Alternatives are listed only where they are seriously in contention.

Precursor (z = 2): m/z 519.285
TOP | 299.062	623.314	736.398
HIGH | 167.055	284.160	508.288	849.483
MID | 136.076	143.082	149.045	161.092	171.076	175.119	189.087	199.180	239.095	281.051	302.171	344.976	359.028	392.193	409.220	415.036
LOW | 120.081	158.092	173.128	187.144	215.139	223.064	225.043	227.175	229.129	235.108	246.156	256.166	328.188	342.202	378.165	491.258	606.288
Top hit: STIIDVYAR [0.99]
Mods: none; Molecular formula: C46H76N12O15; Theoretical neutral mass: 1036.5553 Da; Matched intensity: 63%; Bonds covered: 7 of 8; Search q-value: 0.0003; Measured neutral mass: 1036.555 Da
Annotated peaks: y5 623.314 | y6 736.398 | y4 508.288 | y7 849.483 | b3-H2O 284.160 | b2 189.087 | y1 175.119 | internal-II-CO 199.180 | a2 161.092 | y3 409.220 | b2-H2O 171.076 | y3-NH3 392.193 | imm. Y 136.076 | b3 302.171 | internal-TI-CO 187.144 | y2 246.156 | internal-IDV 328.188 | internal-IID 342.202 | y5-NH3 606.288 | internal-II 227.175 | y2-NH3 229.129 | internal-YA 235.108 | internal-DVY 378.165 | y4-NH3 491.258 | y1-NH3 158.092 | internal-TI 215.139

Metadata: The digest was prepared with trypsin. The spectra come from Q Exactive HF, and fragmentation was by HCD.